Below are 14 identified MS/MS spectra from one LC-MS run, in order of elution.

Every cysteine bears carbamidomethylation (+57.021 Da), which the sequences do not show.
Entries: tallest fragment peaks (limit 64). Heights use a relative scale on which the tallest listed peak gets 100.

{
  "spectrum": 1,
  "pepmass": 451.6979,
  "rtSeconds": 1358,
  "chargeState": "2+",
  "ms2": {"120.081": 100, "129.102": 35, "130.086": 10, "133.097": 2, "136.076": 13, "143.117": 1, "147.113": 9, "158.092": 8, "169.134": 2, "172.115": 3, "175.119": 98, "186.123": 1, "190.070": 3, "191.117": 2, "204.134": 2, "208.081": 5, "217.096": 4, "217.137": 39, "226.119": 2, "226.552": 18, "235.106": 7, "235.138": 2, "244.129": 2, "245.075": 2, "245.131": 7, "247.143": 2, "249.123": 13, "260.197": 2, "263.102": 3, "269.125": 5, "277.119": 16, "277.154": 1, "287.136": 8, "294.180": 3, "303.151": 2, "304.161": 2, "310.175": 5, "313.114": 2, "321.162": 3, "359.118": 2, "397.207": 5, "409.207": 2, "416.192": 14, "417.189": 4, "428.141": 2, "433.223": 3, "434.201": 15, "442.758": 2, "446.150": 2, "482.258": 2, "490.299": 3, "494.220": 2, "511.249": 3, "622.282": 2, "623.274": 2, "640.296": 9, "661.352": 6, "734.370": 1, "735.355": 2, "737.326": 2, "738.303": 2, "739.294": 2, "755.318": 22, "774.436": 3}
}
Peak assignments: {"147.113": "y1 +K", "310.175": "y2 +Y", "397.207": "y3 +S", "511.249": "y4 +N", "640.296": "y5 +E", "755.318": "y6 +D", "263.102": "b2 +FD", "129.102": "y1-H2O", "130.086": "y1-NH3", "494.220": "y4-NH3", "622.282": "y5-H2O", "235.106": "a2", "359.118": "int(DEN)", "446.150": "int(DENS)", "120.081": "Imm-F", "136.076": "Imm-Y"}
Leading candidate: FDENSYK
Confidence in the match: confident
Calculated mass: 901.3818 Da
Backbone bonds with an ion: 6 of 6
From protein: pullulanase (Ferpe_1793, H9UEA3)
Species: Fervidobacterium pennivorans
Stretches of unproven order: none

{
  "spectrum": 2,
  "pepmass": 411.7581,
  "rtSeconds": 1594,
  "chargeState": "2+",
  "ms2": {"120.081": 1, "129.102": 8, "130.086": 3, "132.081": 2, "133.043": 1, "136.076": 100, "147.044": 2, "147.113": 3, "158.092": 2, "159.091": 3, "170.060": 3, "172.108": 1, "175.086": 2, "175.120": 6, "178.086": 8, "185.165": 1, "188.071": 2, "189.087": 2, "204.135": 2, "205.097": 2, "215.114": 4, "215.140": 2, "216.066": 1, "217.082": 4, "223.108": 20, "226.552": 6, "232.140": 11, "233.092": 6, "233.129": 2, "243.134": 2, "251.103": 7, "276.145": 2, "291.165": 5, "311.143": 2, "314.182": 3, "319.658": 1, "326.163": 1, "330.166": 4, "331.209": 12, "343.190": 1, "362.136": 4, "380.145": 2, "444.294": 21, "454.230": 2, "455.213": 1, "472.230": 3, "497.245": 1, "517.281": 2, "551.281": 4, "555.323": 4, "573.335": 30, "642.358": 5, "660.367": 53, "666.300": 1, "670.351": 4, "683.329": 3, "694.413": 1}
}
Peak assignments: {"147.113": "y1 +K", "694.413": "y6", "129.102": "y1-H2O", "130.086": "y1-NH3", "120.081": "Imm-F"}
Leading candidate: KFLLSSK
Confidence in the match: probable
Calculated mass: 821.5011 Da
Backbone bonds with an ion: 2 of 6
From protein: Uncharacterized protein (Ferpe_1790, H9UEA0)
Species: Fervidobacterium pennivorans
Stretches of unproven order: F2-S6
Probably co-isolated: YSELVGR/2 at m/z 412.22, with y1 175.120, y2 232.140, b2 251.103, y3 331.209, b3 380.145, y4 444.294, y5 573.335, y6 660.367

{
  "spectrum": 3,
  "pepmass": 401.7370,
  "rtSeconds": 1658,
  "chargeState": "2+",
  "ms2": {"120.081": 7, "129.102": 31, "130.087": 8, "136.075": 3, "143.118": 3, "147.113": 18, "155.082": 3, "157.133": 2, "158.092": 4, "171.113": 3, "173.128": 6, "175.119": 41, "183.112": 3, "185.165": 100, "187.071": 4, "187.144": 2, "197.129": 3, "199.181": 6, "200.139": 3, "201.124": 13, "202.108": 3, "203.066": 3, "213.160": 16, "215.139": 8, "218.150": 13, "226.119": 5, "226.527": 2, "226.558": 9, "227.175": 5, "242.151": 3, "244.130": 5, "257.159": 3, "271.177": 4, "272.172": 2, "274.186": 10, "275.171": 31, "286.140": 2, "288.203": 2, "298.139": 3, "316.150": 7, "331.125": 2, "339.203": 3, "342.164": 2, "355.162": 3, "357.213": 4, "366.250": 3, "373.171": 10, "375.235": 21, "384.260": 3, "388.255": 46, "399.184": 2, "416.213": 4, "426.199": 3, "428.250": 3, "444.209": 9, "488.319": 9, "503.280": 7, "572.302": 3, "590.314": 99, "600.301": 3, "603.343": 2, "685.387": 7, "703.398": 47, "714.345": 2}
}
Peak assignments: {"147.113": "y1 +K", "218.150": "y2 +A", "275.171": "y3 +G", "388.255": "y4 +L", "503.280": "y5 +D", "590.314": "y6 +S", "703.398": "y7 +L", "213.160": "b2 +VL", "129.102": "y1-H2O", "130.087": "y1-NH3", "200.139": "y2-H2O", "201.124": "y2-NH3", "257.159": "y3-H2O", "572.302": "y6-H2O", "685.387": "y7-H2O", "185.165": "a2", "143.118": "int(LG-CO)", "171.113": "int(LG)", "203.066": "int(SD)", "242.151": "int(LGA)", "286.140": "int(DLG)", "298.139": "int(LSD-H2O)", "316.150": "int(LSD)", "373.171": "int(SDLG)"}
Leading candidate: VLSDLGAK
Confidence in the match: confident
Calculated mass: 801.4596 Da
Backbone bonds with an ion: 7 of 7
From protein: NAD(FAD)-dependent dehydrogenase (Ferpe_0639, H9UB75)
Species: Fervidobacterium pennivorans
Stretches of unproven order: none

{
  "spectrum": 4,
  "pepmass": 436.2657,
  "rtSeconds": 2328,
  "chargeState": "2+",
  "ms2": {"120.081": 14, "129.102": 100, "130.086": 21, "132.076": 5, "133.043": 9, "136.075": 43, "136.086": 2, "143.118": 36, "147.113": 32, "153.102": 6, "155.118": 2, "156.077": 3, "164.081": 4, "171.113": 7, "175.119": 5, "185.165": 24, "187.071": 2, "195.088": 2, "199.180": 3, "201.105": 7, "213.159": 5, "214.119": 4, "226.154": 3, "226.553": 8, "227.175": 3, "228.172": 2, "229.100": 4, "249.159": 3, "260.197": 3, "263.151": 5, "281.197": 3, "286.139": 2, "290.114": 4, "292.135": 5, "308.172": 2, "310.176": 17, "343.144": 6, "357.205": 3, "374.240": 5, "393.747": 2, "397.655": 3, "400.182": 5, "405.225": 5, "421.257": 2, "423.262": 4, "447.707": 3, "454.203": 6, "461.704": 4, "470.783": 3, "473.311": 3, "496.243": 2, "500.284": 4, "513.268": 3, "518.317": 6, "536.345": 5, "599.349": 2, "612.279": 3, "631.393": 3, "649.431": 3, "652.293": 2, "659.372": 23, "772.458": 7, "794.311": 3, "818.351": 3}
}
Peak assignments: {"147.113": "y1 +K", "260.197": "y2 +I", "374.240": "y3 +N", "473.311": "y4 +V", "659.372": "y6 +GE", "772.458": "y7 +L", "213.159": "b2 +VL", "129.102": "y1-H2O", "130.086": "y1-NH3", "185.165": "a2", "286.139": "int(GEV)", "400.182": "int(GEVN)"}
Leading candidate: VLGEVNIK
Confidence in the match: confident
Calculated mass: 870.5175 Da
Backbone bonds with an ion: 6 of 7
From protein: Glycosyl transferase (Ferpe_1851, H9UEF8)
Species: Fervidobacterium pennivorans
Stretches of unproven order: G3-E4

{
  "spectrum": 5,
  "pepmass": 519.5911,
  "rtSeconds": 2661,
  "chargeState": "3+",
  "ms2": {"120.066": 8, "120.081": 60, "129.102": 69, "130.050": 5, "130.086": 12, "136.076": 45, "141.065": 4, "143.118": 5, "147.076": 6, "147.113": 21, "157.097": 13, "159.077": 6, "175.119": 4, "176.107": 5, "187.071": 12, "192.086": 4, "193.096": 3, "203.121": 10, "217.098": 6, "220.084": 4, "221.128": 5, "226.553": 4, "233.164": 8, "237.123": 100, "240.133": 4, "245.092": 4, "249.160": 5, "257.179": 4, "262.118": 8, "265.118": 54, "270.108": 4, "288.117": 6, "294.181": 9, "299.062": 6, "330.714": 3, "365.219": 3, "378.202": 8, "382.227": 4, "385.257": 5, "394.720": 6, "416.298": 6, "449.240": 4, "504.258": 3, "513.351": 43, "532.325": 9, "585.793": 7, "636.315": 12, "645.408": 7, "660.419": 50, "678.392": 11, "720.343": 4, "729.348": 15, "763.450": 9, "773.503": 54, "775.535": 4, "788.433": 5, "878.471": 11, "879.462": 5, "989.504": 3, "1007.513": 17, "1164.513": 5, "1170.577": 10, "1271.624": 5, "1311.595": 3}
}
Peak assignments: {"147.113": "y1 +K", "294.181": "y2 +F", "365.219": "y3 +A", "763.450": "y6 +ERI", "382.227": "y6(2+)", "878.471": "y7 +D", "1007.513": "y8 +E", "504.258": "y8(2+)", "1170.577": "y9 +Y", "585.793": "y9(2+)", "1271.624": "y10 +T", "636.315": "y10(2+)", "729.348": "y12(2+) +GE", "157.097": "b2 +VG", "130.086": "y1-NH3", "989.504": "y8-H2O", "720.343": "y12-H2O(2+)", "129.102": "a2", "270.108": "int(GET-H2O)", "288.117": "int(GET)", "120.081": "Imm-F", "136.076": "Imm-Y"}
Leading candidate: VGETYEDERIAFK
Confidence in the match: confident
Calculated mass: 1555.7518 Da
Backbone bonds with an ion: 10 of 12
From protein: CBS domain-containing protein (Ferpe_1130, H9UCI8)
Species: Fervidobacterium pennivorans
Stretches of unproven order: E8-I10
Probably co-isolated: TYIFPIRK/2 at m/z 519.31, with b2 265.118, b3 378.202, y3 416.298, y4 513.351, y5 660.419, y6 773.503

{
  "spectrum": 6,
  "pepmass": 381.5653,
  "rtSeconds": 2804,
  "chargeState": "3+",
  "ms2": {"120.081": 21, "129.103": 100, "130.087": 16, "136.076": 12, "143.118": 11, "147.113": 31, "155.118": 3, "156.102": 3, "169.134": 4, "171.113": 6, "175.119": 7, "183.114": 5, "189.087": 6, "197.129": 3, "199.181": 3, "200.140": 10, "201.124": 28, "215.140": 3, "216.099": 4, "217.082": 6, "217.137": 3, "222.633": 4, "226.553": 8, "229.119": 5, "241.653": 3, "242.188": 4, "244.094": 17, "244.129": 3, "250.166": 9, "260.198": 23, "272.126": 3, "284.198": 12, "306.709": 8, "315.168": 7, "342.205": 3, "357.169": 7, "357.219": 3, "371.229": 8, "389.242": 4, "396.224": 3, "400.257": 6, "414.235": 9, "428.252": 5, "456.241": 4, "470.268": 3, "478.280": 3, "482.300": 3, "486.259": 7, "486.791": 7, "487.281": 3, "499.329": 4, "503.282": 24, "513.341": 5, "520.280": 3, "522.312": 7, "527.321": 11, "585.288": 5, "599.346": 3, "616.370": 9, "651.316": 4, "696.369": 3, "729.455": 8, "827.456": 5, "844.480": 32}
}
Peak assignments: {"147.113": "y1 +K", "260.198": "y2 +L", "389.242": "y3 +E", "503.282": "y4 +N", "616.370": "y5 +L", "729.455": "y6 +L", "844.480": "y7 +D", "486.791": "y8(2+) +K", "522.312": "y9(2+) +A", "171.113": "b2 +VA", "414.235": "b4 +KD", "527.321": "b5 +L", "129.103": "y1-H2O", "130.087": "y1-NH3", "242.188": "y2-H2O", "371.229": "y3-H2O", "486.259": "y4-NH3", "599.346": "y5-NH3", "827.456": "y7-NH3", "478.280": "y8-NH3(2+)", "396.224": "b4-H2O", "143.118": "a2", "499.329": "a5", "315.168": "int(AKD)", "342.205": "int(DLL)", "428.252": "int(AKDL)"}
Leading candidate: VAKDLLNELK
Confidence in the match: confident
Calculated mass: 1141.6707 Da
Backbone bonds with an ion: 9 of 9
From protein: Zn-dependent protease with chaperone function (Ferpe_1809, H9UEB9)
Species: Fervidobacterium pennivorans
Stretches of unproven order: none

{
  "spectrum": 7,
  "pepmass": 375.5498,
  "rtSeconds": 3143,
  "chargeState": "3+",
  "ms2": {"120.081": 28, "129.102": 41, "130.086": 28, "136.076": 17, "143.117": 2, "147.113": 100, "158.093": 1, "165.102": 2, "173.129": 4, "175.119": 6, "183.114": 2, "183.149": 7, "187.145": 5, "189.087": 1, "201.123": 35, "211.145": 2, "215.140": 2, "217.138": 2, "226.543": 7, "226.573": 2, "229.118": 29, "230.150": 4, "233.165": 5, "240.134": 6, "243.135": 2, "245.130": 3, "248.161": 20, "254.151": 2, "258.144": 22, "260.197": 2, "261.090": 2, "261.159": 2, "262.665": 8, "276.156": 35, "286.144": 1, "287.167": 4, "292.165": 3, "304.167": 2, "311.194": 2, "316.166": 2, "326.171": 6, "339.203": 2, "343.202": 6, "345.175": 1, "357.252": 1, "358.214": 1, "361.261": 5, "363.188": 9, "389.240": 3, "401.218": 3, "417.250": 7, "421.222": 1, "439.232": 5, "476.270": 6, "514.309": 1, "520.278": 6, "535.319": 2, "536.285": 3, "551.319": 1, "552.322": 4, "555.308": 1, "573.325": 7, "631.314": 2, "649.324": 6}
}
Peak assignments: {"147.113": "y1 +K", "248.161": "y2 +T", "363.188": "y3 +D", "476.270": "y4 +I", "573.325": "y5 +P", "287.167": "y5(2+)", "292.165": "b2 +YK", "439.232": "b3 +F", "552.322": "b4 +L", "129.102": "y1-H2O", "130.086": "y1-NH3", "230.150": "y2-H2O", "345.175": "y3-H2O", "555.308": "y5-H2O", "421.222": "b3-H2O", "183.149": "int(LP-CO)", "201.123": "int(ID-CO)", "211.145": "int(LP)", "229.118": "int(ID)", "233.165": "int(FL-CO)", "261.159": "int(FL)", "326.171": "int(PID)", "358.214": "int(FLP)", "120.081": "Imm-F", "136.076": "Imm-Y"}
Leading candidate: YKFLPIDTK
Confidence in the match: confident
Calculated mass: 1123.6277 Da
Backbone bonds with an ion: 7 of 8
From protein: Adenine specific DNA methylase Mod (Ferpe_0568, H9UB09)
Species: Fervidobacterium pennivorans
Stretches of unproven order: Y1-K2

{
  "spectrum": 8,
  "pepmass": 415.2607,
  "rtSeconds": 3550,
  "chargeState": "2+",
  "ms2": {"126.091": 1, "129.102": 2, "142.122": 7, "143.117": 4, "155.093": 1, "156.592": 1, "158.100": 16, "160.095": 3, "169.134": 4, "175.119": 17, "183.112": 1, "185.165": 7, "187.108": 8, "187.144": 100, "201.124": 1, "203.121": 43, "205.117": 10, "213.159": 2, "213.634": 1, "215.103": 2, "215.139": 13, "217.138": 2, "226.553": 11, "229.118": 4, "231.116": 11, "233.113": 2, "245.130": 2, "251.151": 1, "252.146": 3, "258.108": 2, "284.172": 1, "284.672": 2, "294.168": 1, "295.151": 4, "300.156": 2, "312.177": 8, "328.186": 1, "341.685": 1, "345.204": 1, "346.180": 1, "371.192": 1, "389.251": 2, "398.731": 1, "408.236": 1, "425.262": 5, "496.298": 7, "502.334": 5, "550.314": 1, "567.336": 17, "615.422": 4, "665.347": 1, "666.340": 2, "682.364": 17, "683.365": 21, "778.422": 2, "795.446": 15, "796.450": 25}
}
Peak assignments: {"175.119": "y1 +R", "389.251": "y3 +TI", "502.334": "y4 +L", "615.422": "y5 +I", "215.103": "b2 +DV", "328.186": "b3 +I", "187.108": "a2"}
Leading candidate: DVILTIR
Confidence in the match: probable
Calculated mass: 828.5069 Da
Backbone bonds with an ion: 4 of 6
From protein: Esterase/lipase (Ferpe_1643, H9UDV8)
Species: Fervidobacterium pennivorans
Stretches of unproven order: D1-V2, T5-I6
Probably co-isolated: TIMVLDAAIHR/3 at m/z 413.90, with b2 215.139, y2 312.177, b3 346.180, y3 425.262, y4 496.298, y5 567.336, y6 682.364, y7 795.446

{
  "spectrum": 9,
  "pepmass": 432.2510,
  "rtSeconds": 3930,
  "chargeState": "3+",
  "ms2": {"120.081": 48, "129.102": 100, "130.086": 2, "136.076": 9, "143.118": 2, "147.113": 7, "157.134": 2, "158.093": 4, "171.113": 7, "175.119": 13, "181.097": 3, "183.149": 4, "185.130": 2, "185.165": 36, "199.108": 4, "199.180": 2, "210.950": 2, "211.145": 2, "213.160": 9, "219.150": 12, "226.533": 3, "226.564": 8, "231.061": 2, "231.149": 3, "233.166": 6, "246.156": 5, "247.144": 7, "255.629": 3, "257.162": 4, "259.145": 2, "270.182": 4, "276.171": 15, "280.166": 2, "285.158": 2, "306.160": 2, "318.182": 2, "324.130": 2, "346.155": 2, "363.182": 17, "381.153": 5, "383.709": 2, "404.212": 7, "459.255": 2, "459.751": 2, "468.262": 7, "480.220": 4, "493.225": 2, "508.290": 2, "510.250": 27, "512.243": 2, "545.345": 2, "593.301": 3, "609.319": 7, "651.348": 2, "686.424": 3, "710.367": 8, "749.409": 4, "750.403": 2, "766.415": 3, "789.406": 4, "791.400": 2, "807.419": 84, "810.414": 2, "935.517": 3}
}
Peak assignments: {"175.119": "y1 +R", "306.160": "y2 +M", "363.182": "y3 +G", "510.250": "y4 +F", "255.629": "y4(2+)", "609.319": "y5 +V", "710.367": "y6 +T", "807.419": "y7 +P", "404.212": "y7(2+)", "935.517": "y8 +K", "468.262": "y8(2+)", "213.160": "b2 +VL", "686.424": "b6", "158.093": "y1-NH3", "346.155": "y3-NH3", "493.225": "y4-NH3", "789.406": "y7-H2O", "459.255": "y8-H2O(2+)", "459.751": "y8-NH3(2+)", "185.165": "a2", "171.113": "int(PT-CO)", "181.097": "int(PT-H2O)", "199.108": "int(PT)", "219.150": "int(VF-CO)", "247.144": "int(VF)", "276.171": "int(FK)", "120.081": "Imm-F"}
Leading candidate: VLFKPTVFGMR
Confidence in the match: confident
Calculated mass: 1293.7267 Da
Backbone bonds with an ion: 9 of 10
From protein: Pentulose/hexulose kinase (Ferpe_0137, H9U9U9)
Species: Fervidobacterium pennivorans
Stretches of unproven order: V1-L2

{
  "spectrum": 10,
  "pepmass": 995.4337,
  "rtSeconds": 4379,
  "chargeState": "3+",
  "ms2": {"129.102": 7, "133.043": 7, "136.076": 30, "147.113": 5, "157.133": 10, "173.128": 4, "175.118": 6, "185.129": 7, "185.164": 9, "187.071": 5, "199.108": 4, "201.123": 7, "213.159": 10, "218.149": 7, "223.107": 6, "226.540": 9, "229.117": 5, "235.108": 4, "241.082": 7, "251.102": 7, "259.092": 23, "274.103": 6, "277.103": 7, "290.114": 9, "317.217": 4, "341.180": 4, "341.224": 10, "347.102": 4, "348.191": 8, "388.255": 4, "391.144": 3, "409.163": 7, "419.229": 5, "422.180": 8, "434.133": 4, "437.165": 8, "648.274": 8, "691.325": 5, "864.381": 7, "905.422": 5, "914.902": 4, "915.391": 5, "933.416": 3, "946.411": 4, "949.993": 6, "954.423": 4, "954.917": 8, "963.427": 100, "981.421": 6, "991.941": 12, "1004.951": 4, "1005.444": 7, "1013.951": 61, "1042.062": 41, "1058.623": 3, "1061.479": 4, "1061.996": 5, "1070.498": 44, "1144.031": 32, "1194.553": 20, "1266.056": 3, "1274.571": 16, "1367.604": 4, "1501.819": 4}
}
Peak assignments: {"175.118": "y1 +R", "422.180": "y3 +SC", "648.274": "y5 +PE", "905.422": "y7 +TR", "691.325": "y11(2+)", "864.381": "y14(2+) +GCE", "914.902": "y15(2+) +T", "963.427": "y16(2+) +P", "1013.951": "y17(2+) +T", "1070.498": "y18(2+) +L", "1144.031": "y19(2+) +F", "1194.553": "y20(2+) +T", "1274.571": "y21(2+) +C", "1367.604": "y23(2+) +GE", "251.102": "b2 +YS", "437.165": "b4 +GE", "954.423": "y16-H2O(2+)", "954.917": "y16-NH3(2+)", "1004.951": "y17-H2O(2+)", "1005.444": "y17-NH3(2+)", "1061.479": "y18-H2O(2+)", "1061.996": "y18-NH3(2+)", "1266.056": "y21-NH3(2+)", "290.114": "b3-H2O", "223.107": "a2", "173.128": "int(LS-CO)", "187.071": "int(GE)", "199.108": "int(TP)", "201.123": "int(LS)", "235.108": "int(SF)", "274.103": "int(SGE)", "347.102": "int(GEC)", "348.191": "int(LSF)", "434.133": "int(SGEC)", "133.043": "Imm-C(cam)", "136.076": "Imm-Y"}
Leading candidate: YSGECTFLTPTGCELSFETRPESCR
Confidence in the match: confident
Calculated mass: 2983.2786 Da
Backbone bonds with an ion: 14 of 24
From protein: Uncharacterized protein family (UPF0153) (Ferpe_0621, H9UB57)
Species: Fervidobacterium pennivorans
Stretches of unproven order: Y1-S2, G3-E4, G12-E14, L15-E18, T19-R20, P21-E22, S23-C24

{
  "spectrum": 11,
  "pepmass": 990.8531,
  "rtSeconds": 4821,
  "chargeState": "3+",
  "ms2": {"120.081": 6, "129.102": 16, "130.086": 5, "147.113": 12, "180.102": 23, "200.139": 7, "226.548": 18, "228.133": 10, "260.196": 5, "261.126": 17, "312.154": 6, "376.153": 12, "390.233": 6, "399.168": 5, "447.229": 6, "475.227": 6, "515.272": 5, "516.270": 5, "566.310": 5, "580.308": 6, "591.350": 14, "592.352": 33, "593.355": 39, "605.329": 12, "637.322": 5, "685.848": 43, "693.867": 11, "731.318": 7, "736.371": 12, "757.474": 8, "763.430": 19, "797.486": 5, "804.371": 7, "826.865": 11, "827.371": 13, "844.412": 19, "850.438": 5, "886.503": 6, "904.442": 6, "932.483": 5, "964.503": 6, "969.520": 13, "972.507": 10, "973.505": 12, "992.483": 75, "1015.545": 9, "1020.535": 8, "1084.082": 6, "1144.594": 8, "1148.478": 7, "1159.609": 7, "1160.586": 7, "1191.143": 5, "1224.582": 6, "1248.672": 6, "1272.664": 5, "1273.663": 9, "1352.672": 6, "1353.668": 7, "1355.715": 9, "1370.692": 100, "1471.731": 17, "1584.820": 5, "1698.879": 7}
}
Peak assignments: {"147.113": "y1 +K", "260.196": "y2 +L", "757.474": "y7", "886.503": "y8 +E", "1015.545": "y9 +E", "1144.594": "y10 +E", "1273.663": "y11 +E", "637.322": "y11(2+)", "1370.692": "y12 +P", "685.848": "y12(2+)", "1471.731": "y13 +T", "736.371": "y13(2+)", "1584.820": "y14 +L", "1698.879": "y15 +N", "1084.082": "y19(2+)", "1191.143": "y21(2+) +TL", "1248.672": "y22(2+) +D", "1355.715": "y24(2+) +DV", "261.126": "b2 +IM(ox)", "376.153": "b3 +D", "475.227": "b4 +V", "804.371": "b7 +DTL", "932.483": "b8 +K", "1159.609": "b10 +QV", "580.308": "b10(2+)", "1272.664": "b11 +I", "693.867": "b12(2+) +N", "129.102": "y1-H2O", "130.086": "y1-NH3", "1352.672": "y12-H2O", "1353.668": "y12-NH3", "312.154": "b3-CH4SO", "447.229": "a4", "969.520": "prec-CH4SO(3+)", "200.139": "int(QV-CO)", "228.133": "int(QV)"}
Leading candidate: IM(ox)DVDTLKQVINLTPEEEEGVRNALK
Confidence in the match: confident
Calculated mass: 2969.5380 Da
Backbone bonds with an ion: 18 of 25
From protein: L-lysine 2,3-aminomutase (Ferpe_0541, H9UAY6)
Species: Fervidobacterium pennivorans
Stretches of unproven order: I1-M2, T6-L7, Q9-V10, G20-A24

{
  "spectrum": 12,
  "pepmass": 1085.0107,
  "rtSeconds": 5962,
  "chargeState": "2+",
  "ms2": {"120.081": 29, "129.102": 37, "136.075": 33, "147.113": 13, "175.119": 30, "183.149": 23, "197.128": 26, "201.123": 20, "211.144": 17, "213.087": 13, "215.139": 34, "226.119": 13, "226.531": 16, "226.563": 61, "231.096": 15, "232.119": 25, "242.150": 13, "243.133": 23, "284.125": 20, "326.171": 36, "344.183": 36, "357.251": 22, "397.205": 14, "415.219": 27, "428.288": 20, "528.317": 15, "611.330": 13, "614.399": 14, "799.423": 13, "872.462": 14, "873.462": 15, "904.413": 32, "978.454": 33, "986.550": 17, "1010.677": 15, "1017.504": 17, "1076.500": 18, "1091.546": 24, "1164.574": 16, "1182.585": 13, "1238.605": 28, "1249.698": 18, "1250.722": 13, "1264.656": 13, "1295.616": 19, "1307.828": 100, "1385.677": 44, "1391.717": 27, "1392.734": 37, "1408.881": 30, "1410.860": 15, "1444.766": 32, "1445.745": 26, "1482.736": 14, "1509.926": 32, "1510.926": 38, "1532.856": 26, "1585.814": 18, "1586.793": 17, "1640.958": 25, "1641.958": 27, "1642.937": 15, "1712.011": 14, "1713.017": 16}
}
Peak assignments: {"175.119": "y1 +R", "978.454": "y8", "1091.546": "y9 +L", "1238.605": "y10 +F", "1385.677": "y11 +F", "1076.500": "prec-NH3(2+)", "120.081": "Imm-F"}
Leading candidate: QGDPGESIFFLSLEDDLMR
Confidence in the match: probable
Calculated mass: 2168.0096 Da
Backbone bonds with an ion: 5 of 18
From protein: Protein translocase subunit SecA (secA, H9UDU6)
Species: Fervidobacterium pennivorans
Stretches of unproven order: Q1-I8, S12-M18
Probably co-isolated: LTELAMTTPSLGLLLSVAPIK/2 at m/z 1084.63, with y1 147.113, b2 215.139, b3 344.183, y3 357.251, y4 428.288, y13 1307.828, y14 1408.881, y15 1509.926, y16 1640.958, y17 1712.011

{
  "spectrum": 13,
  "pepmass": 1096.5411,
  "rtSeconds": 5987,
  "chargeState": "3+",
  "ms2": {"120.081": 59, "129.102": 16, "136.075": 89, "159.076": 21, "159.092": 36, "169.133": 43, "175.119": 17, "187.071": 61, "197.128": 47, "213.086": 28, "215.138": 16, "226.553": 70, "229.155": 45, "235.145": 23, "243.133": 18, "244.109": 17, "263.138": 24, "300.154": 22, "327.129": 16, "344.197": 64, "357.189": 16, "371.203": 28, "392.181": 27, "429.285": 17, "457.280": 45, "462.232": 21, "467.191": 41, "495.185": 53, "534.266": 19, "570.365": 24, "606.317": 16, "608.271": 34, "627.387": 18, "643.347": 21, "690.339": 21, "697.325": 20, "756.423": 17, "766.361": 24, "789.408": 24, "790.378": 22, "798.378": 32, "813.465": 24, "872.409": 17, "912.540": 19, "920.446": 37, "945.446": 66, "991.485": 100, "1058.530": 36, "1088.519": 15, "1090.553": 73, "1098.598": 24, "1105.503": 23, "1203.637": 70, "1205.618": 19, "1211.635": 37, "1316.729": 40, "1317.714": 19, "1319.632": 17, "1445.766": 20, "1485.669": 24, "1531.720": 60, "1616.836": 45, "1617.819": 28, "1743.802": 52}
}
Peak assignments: {"371.203": "y3 +HSK", "534.266": "y4 +Y", "697.325": "y5 +Y", "798.378": "y6 +T", "945.446": "y7 +F", "1058.530": "y8 +I", "1205.618": "y9 +F", "1319.632": "y10 +N", "1531.720": "y12 +PD", "766.361": "y12(2+)", "1743.802": "y14 +PD", "872.409": "y14(2+)", "1088.519": "y18(2+)", "187.071": "b2 +GE", "300.154": "b3 +L", "643.347": "b6 +PVF", "756.423": "b7 +I", "129.102": "y1-H2O", "159.076": "a2", "1090.553": "prec-H2O(3+)", "327.129": "int(PDN)", "344.197": "int(PVF)", "357.189": "int(LGW)", "457.280": "int(LPVF)", "570.365": "int(PVFIL)", "627.387": "int(PVFILG)", "120.081": "Imm-F", "136.075": "Imm-Y", "159.092": "Imm-W"}
Leading candidate: GELPVFILGWVADFPDPDNFIFTYYHSK
Confidence in the match: confident
Calculated mass: 3286.6015 Da
Backbone bonds with an ion: 15 of 27
From protein: ABC-type dipeptide transport system, periplasmic component (Ferpe_0761, H9UBI5)
Species: Fervidobacterium pennivorans
Stretches of unproven order: G1-E2, P4-F6, L8-W10, V11-F14, P15-D16, P17-D18, H26-K28

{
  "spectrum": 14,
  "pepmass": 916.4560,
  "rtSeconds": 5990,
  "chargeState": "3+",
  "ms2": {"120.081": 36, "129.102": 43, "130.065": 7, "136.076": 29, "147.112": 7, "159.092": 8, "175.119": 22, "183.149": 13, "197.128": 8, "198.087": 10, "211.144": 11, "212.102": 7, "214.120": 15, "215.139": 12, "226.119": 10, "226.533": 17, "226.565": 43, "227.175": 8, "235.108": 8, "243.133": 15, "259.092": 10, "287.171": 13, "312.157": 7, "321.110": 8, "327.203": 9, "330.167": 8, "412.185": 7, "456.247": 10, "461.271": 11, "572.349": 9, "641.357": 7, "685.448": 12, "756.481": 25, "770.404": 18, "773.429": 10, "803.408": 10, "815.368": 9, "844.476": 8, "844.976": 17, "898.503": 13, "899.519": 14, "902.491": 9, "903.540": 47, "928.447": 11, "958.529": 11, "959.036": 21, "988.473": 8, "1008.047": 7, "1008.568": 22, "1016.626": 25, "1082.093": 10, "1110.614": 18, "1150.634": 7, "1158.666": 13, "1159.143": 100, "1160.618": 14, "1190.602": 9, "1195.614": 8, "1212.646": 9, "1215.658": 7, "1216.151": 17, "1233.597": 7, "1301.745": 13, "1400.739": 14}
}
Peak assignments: {"175.119": "y1 +R", "572.349": "y5", "685.448": "y6 +I", "756.481": "y7 +A", "903.540": "y8 +F", "1016.626": "y9 +L", "1301.745": "y12 +GDL", "815.368": "b7", "928.447": "b8 +I", "327.203": "int(IVN)", "120.081": "Imm-F"}
Leading candidate: NAKNEEEIEEEMGDLLFAIVNLAR
Confidence in the match: probable
Calculated mass: 2746.3484 Da
Backbone bonds with an ion: 9 of 23
From protein: MazG family protein (Ferpe_1281, H9UCW8)
Species: Fervidobacterium pennivorans
Stretches of unproven order: N1-E7, E9-M12, G13-L15, V20-A23

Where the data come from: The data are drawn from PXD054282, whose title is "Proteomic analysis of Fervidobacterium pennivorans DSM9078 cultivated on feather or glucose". Material from Fervidobacterium pennivorans DSM 9078 was analysed. Recorded for this sample: strain: DSM 9078; genome: CP003260. The digesting enzyme was trypsin. Run on Orbitrap Exploris 480.